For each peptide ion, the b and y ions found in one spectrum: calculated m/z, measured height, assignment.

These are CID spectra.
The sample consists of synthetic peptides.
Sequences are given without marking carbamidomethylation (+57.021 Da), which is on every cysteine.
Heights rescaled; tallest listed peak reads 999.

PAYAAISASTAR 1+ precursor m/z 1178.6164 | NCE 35
332.160	60	b3
347.204	30	y3
403.198	270	b4
434.236	80	y4
474.235	999	b5
505.273	170	y5
587.319	529	b6
592.305	130	y6
674.351	270	b7
705.389	120	y7
745.388	230	b8
776.426	170	y8
832.420	130	b9
847.463	150	y9
933.468	50	b10
1004.505	90	b11
1010.527	230	y10
1081.564	150	y11

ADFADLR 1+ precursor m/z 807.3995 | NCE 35
288.203	360	y2
403.230	10	y3
520.204	10	b5
621.336	999	y5
633.288	20	b6

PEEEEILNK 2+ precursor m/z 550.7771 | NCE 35
227.103	400	b2
244.166	60	y4²⁺
261.156	180	y2
356.145	220	b3
374.240	220	y3
437.729	30	y7²⁺
485.188	160	b4
487.324	300	y4
502.251	20	y8²⁺
614.230	190	b5
616.366	220	y5
727.314	260	b6
745.409	300	y6
840.399	130	b7
874.452	999	y7
954.441	60	b8
1003.494	260	y8

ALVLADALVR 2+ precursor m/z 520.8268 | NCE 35
175.119	80	y1
185.128	230	b2
274.187	280	y2
284.197	519	b3
379.232	40	y7²⁺
387.271	140	y3
397.281	350	b4
428.766	569	y8²⁺
458.309	150	y4
468.318	500	b5
485.308	80	y9²⁺
573.336	609	y5
583.345	100	b6
644.373	999	y6
654.382	140	b7
757.457	949	y7
767.466	310	b8
856.525	529	y8
866.535	180	b9

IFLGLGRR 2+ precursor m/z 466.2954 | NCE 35
175.119	611	y1
251.166	55	y4²⁺
261.160	999	b2
279.677	180	y5²⁺
331.220	42	y2
336.219	749	y6²⁺
374.244	97	b3
379.240	42	b7²⁺
388.242	333	y3
409.753	721	y7²⁺
431.265	180	b4
501.326	111	y4
544.349	42	b5
558.347	791	y5
671.431	708	y6
757.472	763	b7
818.500	180	y7

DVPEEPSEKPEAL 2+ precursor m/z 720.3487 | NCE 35
429.234	10	y4
557.329	20	y5
570.241	50	b5
613.301	999	y11²⁺
654.801	40	b12²⁺
662.835	10	y12²⁺
870.457	120	y8
883.368	20	b8
999.499	20	y9
1011.463	20	b9
1225.595	20	y11

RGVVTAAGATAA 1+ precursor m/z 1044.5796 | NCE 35
313.198	20	b3
412.267	30	b4
513.314	80	b5
532.273	20	y7
584.352	100	b6
655.389	130	b7
712.410	130	b8
732.389	50	y9
783.447	160	b9
831.457	50	y10
884.495	280	b10
955.532	999	b11

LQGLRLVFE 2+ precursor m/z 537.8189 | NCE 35
242.150	210	b2
295.129	629	y2
299.171	40	b3
388.737	10	y6²⁺
390.758	40	b7²⁺
394.197	40	y3
412.255	20	b4
464.292	180	b8²⁺
481.277	100	y8²⁺
507.281	50	y4
568.357	70	b5
663.382	90	y5
681.441	80	b6
776.466	40	y6
780.509	999	b7
833.488	949	y7
927.577	260	b8
961.547	20	y8

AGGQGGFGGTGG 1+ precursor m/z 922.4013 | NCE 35
348.151	29	y5
495.220	130	y6
552.241	174	y7
575.257	188	b7
609.263	434	y8
632.279	116	b8
689.300	116	b9
737.321	232	y9
790.348	72	b10
794.343	999	y10
847.369	420	b11
851.364	14	y11

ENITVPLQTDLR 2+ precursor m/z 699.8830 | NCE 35
244.093	10	b2
357.177	20	b3
458.225	20	b4
504.278	20	y4
521.798	140	y9²⁺
557.293	170	b5
578.340	10	y10²⁺
632.336	20	y5
635.362	20	y11²⁺
654.346	50	b6
842.473	999	y7
941.541	70	y8
1042.589	80	y9
1155.673	10	y10

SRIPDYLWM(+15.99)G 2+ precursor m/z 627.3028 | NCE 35
223.075	100	y2
244.140	40	b2
357.224	120	b3
366.687	10	b6²⁺
409.154	210	y3
423.229	10	b7²⁺
454.277	20	b4
516.269	50	b8²⁺
522.238	120	y4
569.304	100	b5
583.787	80	y9²⁺
589.787	999	b9²⁺
685.301	50	y5
732.367	130	b6
845.452	320	b7
897.381	110	y7
1010.465	50	y8
1031.531	270	b8

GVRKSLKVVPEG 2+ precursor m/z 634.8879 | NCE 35
302.135	529	y3
313.198	10	b3
385.256	20	b7²⁺
401.203	80	y4
434.790	30	b8²⁺
484.324	250	b9²⁺
528.325	20	b5
532.851	70	b10²⁺
597.372	280	b11²⁺
606.377	50	y11²⁺
628.366	20	y6
769.504	60	b7
868.573	140	b8
956.578	20	y9
967.641	999	b9

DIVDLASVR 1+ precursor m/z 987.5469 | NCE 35
328.187	20	b3
361.219	10	y3
432.257	30	y4
443.214	50	b4
545.341	999	y5
556.298	40	b5
627.335	30	b6
660.367	40	y6
714.367	20	b7
759.436	20	y7
872.520	709	y8

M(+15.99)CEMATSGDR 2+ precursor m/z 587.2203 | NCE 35
175.119	30	y1
290.146	50	y2
303.646	20	y6²⁺
308.073	400	b2
347.167	190	y3
434.199	509	y4
437.116	519	b3
513.703	140	y9²⁺
535.247	769	y5
568.156	330	b4
606.284	859	y6
639.194	260	b5
737.325	999	y7
740.241	120	b6
827.273	50	b7
866.367	839	y8
999.322	70	b9
1026.398	90	y9